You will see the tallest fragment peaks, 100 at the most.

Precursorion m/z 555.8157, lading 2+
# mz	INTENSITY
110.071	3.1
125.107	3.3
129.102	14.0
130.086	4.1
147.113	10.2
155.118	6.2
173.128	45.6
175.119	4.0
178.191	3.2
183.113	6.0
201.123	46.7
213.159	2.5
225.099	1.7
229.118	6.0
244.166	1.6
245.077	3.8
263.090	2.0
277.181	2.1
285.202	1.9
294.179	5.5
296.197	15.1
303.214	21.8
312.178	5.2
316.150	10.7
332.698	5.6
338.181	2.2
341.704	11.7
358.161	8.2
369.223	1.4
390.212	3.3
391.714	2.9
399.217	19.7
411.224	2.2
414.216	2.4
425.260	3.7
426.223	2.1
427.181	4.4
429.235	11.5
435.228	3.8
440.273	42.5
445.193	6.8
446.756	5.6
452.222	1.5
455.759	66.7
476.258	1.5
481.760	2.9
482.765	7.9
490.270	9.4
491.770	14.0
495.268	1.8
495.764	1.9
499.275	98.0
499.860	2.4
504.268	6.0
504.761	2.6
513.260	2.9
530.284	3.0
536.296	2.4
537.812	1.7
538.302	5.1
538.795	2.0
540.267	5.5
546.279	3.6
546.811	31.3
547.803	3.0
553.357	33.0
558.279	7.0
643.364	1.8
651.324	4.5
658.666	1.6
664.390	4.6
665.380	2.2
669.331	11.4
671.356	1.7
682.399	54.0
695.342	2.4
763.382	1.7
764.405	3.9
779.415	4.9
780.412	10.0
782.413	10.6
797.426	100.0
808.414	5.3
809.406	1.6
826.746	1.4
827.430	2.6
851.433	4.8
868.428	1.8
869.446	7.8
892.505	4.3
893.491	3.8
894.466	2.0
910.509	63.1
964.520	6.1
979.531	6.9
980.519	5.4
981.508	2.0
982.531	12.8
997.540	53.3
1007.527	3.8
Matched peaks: 147.113 y1 +K; 303.214 y2 +R; 440.273 y3 +H; 553.357 y4 +L; 277.181 y4++; 682.399 y5 +E; 341.704 y5++; 797.426 y6 +D; 399.217 y6++; 910.509 y7 +L; 455.759 y7++; 997.540 y8 +S; 499.275 y8++; 201.123 b2 +LS; 429.235 b4 +LD; 558.279 b5 +E; 671.356 b6 +L; 808.414 b7 +H; 964.520 b8 +R; 482.765 b8++; 129.102 y1-H2O; 130.086 y1-NH3; 285.202 y2-H2O; 664.390 y5-H2O; 332.698 y5-H2O++; 779.415 y6-H2O; 390.212 y6-H2O++; 892.505 y7-H2O; 893.491 y7-NH3; 446.756 y7-H2O++; 979.531 y8-H2O; 980.519 y8-NH3; 490.270 y8-H2O++; 183.113 b2-H2O; 296.197 b3-H2O; 411.224 b4-H2O; 540.267 b5-H2O; 173.128 a2; 530.284 a5; 643.364 a6; 546.811 precursor-H2O++; 229.118 int. LD; 245.077 int. DE; 316.150 int. SLD; 358.161 int. LDE; 445.193 int. SLDE; 536.296 int. ELHR; 110.071 imm H
Peptide call: LSLDELHRK (very strong)
Molecular formula: C48H83N15O15
Theoretical neutral mass: 1109.6193 Da
Bonds covered: 8 of 8
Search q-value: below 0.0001
Protein: Sodium/potassium-transporting ATPase subunit alpha-1 (ATP1A1, P05023)
Species: Homo sapiens
Residues whose order the peaks leave open: none

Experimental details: Sample organism: Homo sapiens. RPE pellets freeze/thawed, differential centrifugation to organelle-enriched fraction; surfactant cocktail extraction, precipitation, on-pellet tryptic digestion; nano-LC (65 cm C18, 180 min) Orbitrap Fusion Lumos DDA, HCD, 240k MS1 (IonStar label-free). Sample conditions: material: retinal pigment epithelium, organelle-enriched fraction; clinical group: early AMD (Minnesota Grading System stage 2). The peptides come from proteins digested with trypsin. Mass spectrometer used: Orbitrap Fusion Lumos.